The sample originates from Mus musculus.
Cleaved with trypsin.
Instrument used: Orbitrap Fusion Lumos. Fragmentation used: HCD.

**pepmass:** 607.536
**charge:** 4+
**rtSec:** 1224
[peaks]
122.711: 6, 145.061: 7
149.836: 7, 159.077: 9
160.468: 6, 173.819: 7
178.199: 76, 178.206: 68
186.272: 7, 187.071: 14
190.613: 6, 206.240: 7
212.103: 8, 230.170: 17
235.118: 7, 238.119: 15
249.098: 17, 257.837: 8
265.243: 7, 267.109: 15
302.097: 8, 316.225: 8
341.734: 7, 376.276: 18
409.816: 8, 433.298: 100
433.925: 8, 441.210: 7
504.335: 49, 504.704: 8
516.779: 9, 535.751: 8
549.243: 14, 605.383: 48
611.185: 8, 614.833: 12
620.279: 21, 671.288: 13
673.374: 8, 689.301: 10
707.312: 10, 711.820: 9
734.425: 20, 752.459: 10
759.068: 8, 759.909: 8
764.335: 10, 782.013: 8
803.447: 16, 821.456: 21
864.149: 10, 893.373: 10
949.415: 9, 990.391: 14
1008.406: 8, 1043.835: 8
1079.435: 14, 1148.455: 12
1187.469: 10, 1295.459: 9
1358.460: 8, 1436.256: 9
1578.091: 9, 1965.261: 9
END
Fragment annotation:
- 376.276: y1+
- 433.298: y2+
- 504.335: y3+
- 605.383: y4+
- 734.425: y5+
- 821.456: y6+
- 267.109: b2+
- 549.243: b6+
- 620.279: b7+
- 707.312: b8+
- 764.335: b9+
- 893.373: b10+
- 1008.406: b11+
- 504.704: b11++
- 1079.435: b12+
- 803.447: y6-H2O+
- 516.779: y8-H2O++
- 249.098: b2-H2O+
- 689.301: b8-H2O+
- 990.391: b11-H2O+
- 1148.455: b13-H2O+
- 145.061: internal-SG
- 159.077: internal-AS
- 187.071: internal-GE
- 212.103: internal-GPG
- 235.118: internal-HP
- 302.097: internal-GED
- 441.210: internal-PAGGAS
- 230.170: whole tag
Peptide: EHPAGGASGEDASGPGTQSETAGK[TMT6plex], probability 0.99
Modifications: a TMT 6/10/11-plex tag on K24
Theoretical neutral mass: 2426.1149 Da
Observed mass: 2426.115 Da